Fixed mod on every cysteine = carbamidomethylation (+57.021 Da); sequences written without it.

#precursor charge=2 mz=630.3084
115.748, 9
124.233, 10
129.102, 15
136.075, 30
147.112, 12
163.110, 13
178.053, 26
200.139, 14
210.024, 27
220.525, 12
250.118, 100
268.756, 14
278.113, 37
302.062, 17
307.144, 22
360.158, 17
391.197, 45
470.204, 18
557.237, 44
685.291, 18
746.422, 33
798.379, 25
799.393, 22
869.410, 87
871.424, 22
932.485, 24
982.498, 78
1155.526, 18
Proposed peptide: NYLALQSYCK
Est. probability: 99%
Organism: Homo sapiens
Fragment matches: {"147.112": "y1", "307.144": "y2", "470.204": "y3", "557.237": "y4", "685.291": "y5", "798.379": "y6", "869.410": "y7", "982.498": "y8", "278.113": "b2", "391.197": "b3", "129.102": "y1-H2O", "250.118": "a2", "136.075": "Imm-Y"}

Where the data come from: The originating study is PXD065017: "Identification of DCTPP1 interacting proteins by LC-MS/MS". Origin (species): Homo sapiens. The sample: strain: HTR-8/SVneo; material: cell lysate; treatment: anti-HA immunoprecipitation; extract: anti-HA immunoprecipitate, in-gel tryptic digest. enzyme=trypsin. Mass spectrometer used: Orbitrap Eclipse. The software merged each recognised isotope cluster into one peak at charge 1.